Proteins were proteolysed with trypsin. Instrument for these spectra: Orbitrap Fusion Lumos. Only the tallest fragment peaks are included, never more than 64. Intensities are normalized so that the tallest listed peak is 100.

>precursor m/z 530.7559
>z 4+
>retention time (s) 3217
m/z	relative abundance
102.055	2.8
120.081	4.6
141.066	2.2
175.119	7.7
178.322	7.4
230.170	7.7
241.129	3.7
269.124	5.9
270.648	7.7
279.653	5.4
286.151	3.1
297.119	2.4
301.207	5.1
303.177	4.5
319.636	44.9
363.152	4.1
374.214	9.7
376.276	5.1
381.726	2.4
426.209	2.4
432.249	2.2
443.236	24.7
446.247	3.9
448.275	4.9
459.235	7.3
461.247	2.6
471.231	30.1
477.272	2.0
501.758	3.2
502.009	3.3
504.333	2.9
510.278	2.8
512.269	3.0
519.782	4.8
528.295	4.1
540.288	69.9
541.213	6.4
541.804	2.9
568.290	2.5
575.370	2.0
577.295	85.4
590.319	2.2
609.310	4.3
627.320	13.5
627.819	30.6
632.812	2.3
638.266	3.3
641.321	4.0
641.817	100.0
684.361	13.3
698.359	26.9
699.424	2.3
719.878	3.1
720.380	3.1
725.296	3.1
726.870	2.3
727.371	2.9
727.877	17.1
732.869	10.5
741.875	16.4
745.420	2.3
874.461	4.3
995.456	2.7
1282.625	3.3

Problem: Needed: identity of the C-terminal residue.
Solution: Arginine (R)

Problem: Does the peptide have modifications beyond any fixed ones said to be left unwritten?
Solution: Yes, the peptide has a TMT 6/10/11-plex tag on the N-terminus and phosphorylation on S13.

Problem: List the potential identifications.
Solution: [TMT6plex]-AFTGREFDELSPS[Phospho]AQR - near certain

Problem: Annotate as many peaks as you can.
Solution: y(1) 175.12; y(2) 303.18; y(3) 374.21; y(4) 541.21; y(5) 638.27; y(5)^2 319.64; y(6) 725.30; y(6)^2 363.15; b(1) 301.21; b(2) 448.28; b(5)^2 381.73; b(6)^2 446.25; b(7)^2 519.78; b(8)^2 577.30; b(9) 1282.63; b(9)^2 641.82; b(10)^2 698.36; b(11)^2 741.88; y(2)-NH3 286.15; y(4)-H3PO4 443.24; y(5)-H3PO4 540.29; y(5)-H3PO4^2 270.65; y(6)-H3PO4 627.32; b(5)-NH3 745.42; b(6)-NH3 874.46; b(8)-H2O^2 568.29; b(9)-H2O^2 632.81; b(11)-H2O^2 732.87; E immonium 102.06; F immonium 120.08; cleaved tag 230.17